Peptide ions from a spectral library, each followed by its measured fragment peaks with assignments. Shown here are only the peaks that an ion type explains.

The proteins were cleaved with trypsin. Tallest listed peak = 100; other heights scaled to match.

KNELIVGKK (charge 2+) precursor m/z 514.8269
ion 84.045: 16 = imm. E-H2O
ion 84.081: 100 = imm. K-NH3
ion 86.097: 29 = imm. L/I
ion 101.107: 5 = a1
ion 102.055: 6 = imm. E
ion 129.102: 92 = y1-H2O
ion 130.086: 20 = y1-NH3
ion 147.113: 36 = y1
ion 226.117: 4 = b2-NH3
ion 275.207: 4 = y2
ion 332.231: 13 = y3
ion 431.298: 5 = y4
ion 506.311: 7 = p-NH3²⁺
ion 544.379: 5 = y5
ion 657.472: 4 = y6
ion 786.500: 4 = y7
ion 882.537: 4 = b8
ion 900.558: 23 = y8
Posterior probability: 99%

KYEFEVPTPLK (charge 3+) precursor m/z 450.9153
ion 102.055: 50 = imm. E
ion 120.081: 48 = imm. F
ion 129.102: 44 = y1-H2O
ion 130.086: 19 = y1-NH3
ion 147.113: 46 = y1
ion 260.197: 14 = y2
ion 357.249: 100 = y3
ion 403.196: 17 = b3-H2O
ion 421.208: 12 = b3
ion 458.296: 13 = y4
ion 537.339: 20 = y5-H2O
ion 555.350: 46 = y5
ion 568.276: 25 = b4
ion 697.318: 39 = b5
Posterior probability: 99%

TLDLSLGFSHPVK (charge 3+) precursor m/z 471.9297
ion 110.071: 10 = imm. H
ion 120.081: 9 = imm. F
ion 129.102: 3 = y1-H2O
ion 130.087: 4 = y1-NH3
ion 147.113: 7 = y1
ion 173.128: 17 = int(LS-CO)
ion 183.113: 4 = int(LS-H2O)
ion 187.144: 100 = a2
ion 197.128: 3 = b2-H2O
ion 201.123: 48 = int(LS)
ion 215.139: 11 = b2
ion 229.118: 19 = int(LD)
ion 235.118: 2 = int(HP)
ion 246.181: 1 = y2
ion 298.140: 9 = int(DLS-H2O)
ion 316.149: 9 = int(DLS)
ion 330.165: 5 = b3
ion 343.234: 17 = y3
ion 429.186: 3 = int(GFSH)
ion 462.281: 3 = y4-H2O
ion 480.289: 2 = y4
ion 567.324: 5 = y5
ion 714.389: 4 = y6
ion 771.414: 29 = y7
ion 884.507: 7 = y8
ion 971.527: 11 = y9
Posterior probability: 99%